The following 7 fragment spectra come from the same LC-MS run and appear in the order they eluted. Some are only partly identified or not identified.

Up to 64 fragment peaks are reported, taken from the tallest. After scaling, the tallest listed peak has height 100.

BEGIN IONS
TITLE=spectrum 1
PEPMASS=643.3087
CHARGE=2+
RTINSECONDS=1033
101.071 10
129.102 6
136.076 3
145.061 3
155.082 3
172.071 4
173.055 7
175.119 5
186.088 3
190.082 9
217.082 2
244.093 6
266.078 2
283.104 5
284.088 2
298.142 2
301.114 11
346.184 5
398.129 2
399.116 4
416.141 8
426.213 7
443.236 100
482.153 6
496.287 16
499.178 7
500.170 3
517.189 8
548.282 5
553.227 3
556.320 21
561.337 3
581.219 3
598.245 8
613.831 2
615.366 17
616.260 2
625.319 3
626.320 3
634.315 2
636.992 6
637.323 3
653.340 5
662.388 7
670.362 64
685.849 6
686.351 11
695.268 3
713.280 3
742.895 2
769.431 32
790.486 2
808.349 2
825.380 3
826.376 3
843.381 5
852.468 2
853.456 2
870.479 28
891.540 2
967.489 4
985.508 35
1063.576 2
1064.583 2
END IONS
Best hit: DGQDTVNLPGNR, probability 0.99
Assigned peaks: 443.24 is y4, 670.36 is y6, 985.51 is y9, 769.43 is y7, 870.48 is y8, 556.32 is y5, 301.11 is b3, 101.07 is Q immonium, 517.19 is b5, 416.14 is b4, 598.25 is b6-H2O, 499.18 is b5-H2O, 173.06 is b2, 426.21 is y4-NH3, 244.09 is internal QD, 843.38 is b8, 175.12 is y1, 346.18 is y3, 653.34 is y6-NH3, 548.28 is y10-H2O++, 283.10 is b3-H2O, 967.49 is y9-H2O, 172.07 is internal GN, 399.12 is b4-NH3, 155.08 is internal PG, 825.38 is b8-H2O, 186.09 is internal GQ, 145.06 is a2, 713.28 is b7-NH3, 217.08 is internal DT, 853.46 is y8-NH3, 616.26 is b6, 398.13 is b4-H2O, 284.09 is b3-NH3, 852.47 is y8-H2O

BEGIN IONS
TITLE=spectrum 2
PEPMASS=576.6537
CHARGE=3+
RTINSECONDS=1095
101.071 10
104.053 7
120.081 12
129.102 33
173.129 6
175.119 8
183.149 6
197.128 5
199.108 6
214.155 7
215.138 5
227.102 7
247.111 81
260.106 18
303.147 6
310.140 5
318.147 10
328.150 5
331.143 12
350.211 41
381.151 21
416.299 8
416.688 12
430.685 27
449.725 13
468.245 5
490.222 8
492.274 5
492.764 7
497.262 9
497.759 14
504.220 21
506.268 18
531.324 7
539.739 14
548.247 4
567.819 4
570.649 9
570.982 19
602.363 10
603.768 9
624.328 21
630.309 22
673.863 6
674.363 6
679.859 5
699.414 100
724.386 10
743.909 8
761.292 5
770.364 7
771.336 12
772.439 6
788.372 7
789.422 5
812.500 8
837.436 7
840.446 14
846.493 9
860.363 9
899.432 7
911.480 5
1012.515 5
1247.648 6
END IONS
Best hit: QLKDMGDKLPADLKR, probability 0.50; QLKDMGDKIPADLKR, probability 0.50
The I/L forms fit the peaks equally well.
Assigned peaks, taking the likeliest candidate: 699.41 is y6, 350.21 is y6++, 570.98 is parent-NH3+++, 506.27 is b9-H2O++, 449.73 is b8-H2O++, 771.34 is b7-NH3, 602.36 is y5, 101.07 is a1, 570.65 is parent-H2O+++, 416.30 is y3, 743.91 is y13++, 175.12 is y1, 812.50 is y7, 531.32 is y4, 214.16 is a2, 788.37 is b7, 899.43 is b8-NH3, 104.05 is M immonium, 679.86 is y12++, 468.25 is b4-NH3, 1012.52 is b9-NH3

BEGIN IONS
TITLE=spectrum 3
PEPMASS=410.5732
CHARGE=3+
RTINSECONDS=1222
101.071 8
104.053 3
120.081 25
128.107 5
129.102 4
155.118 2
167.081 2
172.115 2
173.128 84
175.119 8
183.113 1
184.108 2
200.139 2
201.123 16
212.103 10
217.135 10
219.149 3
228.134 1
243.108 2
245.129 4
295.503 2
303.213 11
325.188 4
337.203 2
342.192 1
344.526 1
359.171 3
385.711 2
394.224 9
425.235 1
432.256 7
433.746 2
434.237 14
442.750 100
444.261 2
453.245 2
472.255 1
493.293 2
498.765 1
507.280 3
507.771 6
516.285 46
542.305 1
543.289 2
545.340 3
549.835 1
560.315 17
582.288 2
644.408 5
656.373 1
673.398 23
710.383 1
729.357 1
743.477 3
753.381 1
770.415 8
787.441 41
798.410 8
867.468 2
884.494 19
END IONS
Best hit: MLNQVVELKR, probability 0.90
Assigned peaks: 303.21 is y2, 217.14 is a2, 101.07 is Q immonium, 175.12 is y1, 644.41 is y5, 245.13 is b2, 743.48 is y6, 104.05 is M immonium, 359.17 is b3, 545.34 is y4, 493.29 is y8++, 200.14 is y3-NH3++, 549.84 is y9++
Probable co-eluting peptide: TVFPNLQEKR (3+, m/z 411.23): 201.12 is b2, 432.26 is y3, 560.32 is y4, 673.40 is y5, 787.44 is y6, 884.49 is y7

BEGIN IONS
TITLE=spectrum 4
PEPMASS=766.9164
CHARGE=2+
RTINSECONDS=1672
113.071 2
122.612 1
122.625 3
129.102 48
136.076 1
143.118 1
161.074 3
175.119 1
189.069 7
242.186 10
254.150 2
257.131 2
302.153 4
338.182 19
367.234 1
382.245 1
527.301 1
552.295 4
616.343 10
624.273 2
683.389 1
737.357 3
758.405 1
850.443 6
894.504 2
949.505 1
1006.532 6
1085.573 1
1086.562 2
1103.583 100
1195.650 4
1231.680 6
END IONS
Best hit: GMIKPGVLLNGDYR, probability 0.99
Assigned peaks: 1103.58 is y10, 338.18 is y2, 616.34 is y11++, 242.19 is internal IK, 189.07 is b2, 1006.53 is y9, 850.44 is y7, 1231.68 is y11, 552.30 is y10++, 1195.65 is b12, 302.15 is b3, 737.36 is y6, 161.07 is a2, 1086.56 is y10-NH3, 624.27 is y5, 254.15 is internal PGV, 527.30 is b5, 175.12 is y1, 367.23 is internal PGVL, 949.51 is y8, 683.39 is b7, 136.08 is Y immonium, 382.25 is internal KPGV, 758.41 is parent-NH3++, 1085.57 is y10-H2O

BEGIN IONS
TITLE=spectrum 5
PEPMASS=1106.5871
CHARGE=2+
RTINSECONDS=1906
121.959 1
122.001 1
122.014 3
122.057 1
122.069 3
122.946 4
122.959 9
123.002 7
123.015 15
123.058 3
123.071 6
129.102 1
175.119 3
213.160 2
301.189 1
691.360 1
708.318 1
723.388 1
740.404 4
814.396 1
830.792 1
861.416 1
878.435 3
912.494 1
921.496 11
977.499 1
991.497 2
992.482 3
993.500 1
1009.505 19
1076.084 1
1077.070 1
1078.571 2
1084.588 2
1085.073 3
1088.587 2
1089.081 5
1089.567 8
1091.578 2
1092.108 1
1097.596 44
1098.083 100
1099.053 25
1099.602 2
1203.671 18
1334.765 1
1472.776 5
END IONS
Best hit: QLEGVGRPGDLLVGLSTSGNSR, probability 0.90
Assigned peaks: 1098.08 is parent-NH3++, 1097.60 is parent-H2O++, 1009.51 is b10, 1203.67 is y12, 921.50 is y19++, 1472.78 is y15, 740.40 is b7, 175.12 is y1, 992.48 is b10-NH3, 878.44 is y9, 991.50 is b10-H2O, 213.16 is internal LV, 977.50 is y10, 912.49 is y19-H2O++, 708.32 is y7, 723.39 is b7-NH3, 861.42 is y9-NH3

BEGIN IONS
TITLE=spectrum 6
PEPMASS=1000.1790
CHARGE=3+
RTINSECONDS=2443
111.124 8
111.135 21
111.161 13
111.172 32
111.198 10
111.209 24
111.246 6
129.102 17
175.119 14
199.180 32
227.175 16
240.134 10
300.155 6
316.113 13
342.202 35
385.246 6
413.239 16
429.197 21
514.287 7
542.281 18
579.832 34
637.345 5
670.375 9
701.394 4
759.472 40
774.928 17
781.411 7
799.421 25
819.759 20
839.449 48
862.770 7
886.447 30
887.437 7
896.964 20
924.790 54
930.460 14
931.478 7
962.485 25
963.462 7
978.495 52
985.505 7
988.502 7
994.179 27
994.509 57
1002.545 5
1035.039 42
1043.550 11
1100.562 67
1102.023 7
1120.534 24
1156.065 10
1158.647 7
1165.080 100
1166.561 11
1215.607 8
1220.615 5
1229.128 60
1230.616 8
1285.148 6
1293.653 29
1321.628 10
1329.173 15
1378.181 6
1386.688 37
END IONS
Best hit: LLDAEKEMLYDEFKDRAGDLVTGTIR, probability 0.99
Assigned peaks: 1165.08 is y20++, 1100.56 is y19++, 1229.13 is y21++, 994.51 is parent-NH3+++, 924.79 is y24+++, 978.50 is y17++, 839.45 is y15++, 1035.04 is y18++, 759.47 is y7, 1386.69 is y24++, 342.20 is b3, 579.83 is y11++, 199.18 is a2, 886.45 is y23+++, 1293.65 is y22++, 994.18 is parent-H2O+++, 799.42 is b7, 962.49 is y25+++, 1120.53 is b19++, 429.20 is internal LDAE, 896.96 is y16++, 542.28 is b5, 774.93 is y14++, 227.18 is b2, 413.24 is b4, 1329.17 is y23++, 930.46 is b8, 175.12 is y1, 316.11 is internal DAE, 1043.55 is b9, 1321.63 is b11, 1156.07 is y20-H2O++, 670.38 is b6, 514.29 is a5, 781.41 is b7-H2O, 1158.65 is y11, 1285.15 is y22-NH3++, 300.16 is internal LDA, 385.25 is a4, 1378.18 is y24-NH3++, 637.35 is y12++, 1220.62 is y21-NH3++, 701.39 is y13++

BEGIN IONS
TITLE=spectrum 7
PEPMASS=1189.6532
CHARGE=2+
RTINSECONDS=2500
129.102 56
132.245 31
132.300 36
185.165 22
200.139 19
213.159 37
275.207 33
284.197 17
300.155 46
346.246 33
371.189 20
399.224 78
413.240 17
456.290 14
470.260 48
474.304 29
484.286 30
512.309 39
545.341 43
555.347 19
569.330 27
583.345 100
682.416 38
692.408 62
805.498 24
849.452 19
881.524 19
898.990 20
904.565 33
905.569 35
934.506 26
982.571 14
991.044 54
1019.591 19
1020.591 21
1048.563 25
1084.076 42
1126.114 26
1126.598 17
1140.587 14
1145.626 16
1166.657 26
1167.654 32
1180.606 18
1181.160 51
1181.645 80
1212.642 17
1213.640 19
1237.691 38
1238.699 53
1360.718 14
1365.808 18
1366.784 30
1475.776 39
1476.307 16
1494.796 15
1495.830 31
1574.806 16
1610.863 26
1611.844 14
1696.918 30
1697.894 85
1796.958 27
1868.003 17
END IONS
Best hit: VLADLAVSDEKAFDVIFAQAKK, probability 0.99
Assigned peaks: 583.35 is b6, 399.22 is b4, 692.41 is y6, 129.10 is y1-H2O, 1238.70 is y11 isotope, 300.16 is internal LAD, 545.34 is y5, 512.31 is b5, 682.42 is b7, 1237.69 is y11, 213.16 is b2, 905.57 is y8 isotope, 346.25 is y3, 275.21 is y2, 904.57 is y8, 1167.65 is y10 isotope, 474.30 is y4, 1166.66 is y10, 805.50 is y7, 185.17 is a2, 1020.59 is y9 isotope, 555.35 is a6, 1019.59 is y9, 1213.64 is b12 isotope, 1365.81 is y12, 1212.64 is b12, 413.24 is internal LADL, 284.20 is b3, 456.29 is y4-H2O

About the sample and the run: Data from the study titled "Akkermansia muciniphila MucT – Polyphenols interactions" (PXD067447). The sample was sourced from Akkermansia muciniphila ATCC BAA-835. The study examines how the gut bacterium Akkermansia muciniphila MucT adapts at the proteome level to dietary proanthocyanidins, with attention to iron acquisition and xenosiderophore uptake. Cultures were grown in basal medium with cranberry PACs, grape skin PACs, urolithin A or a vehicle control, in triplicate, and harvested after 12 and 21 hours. Recorded for this sample: strain: MucT (ATCC BAA-835); material: cells; medium: basal medium; treatment: vehicle control; time: 21 h. Protease: trypsin. Peptides were fragmented with HCD and the spectra were recorded on Orbitrap Exploris 480.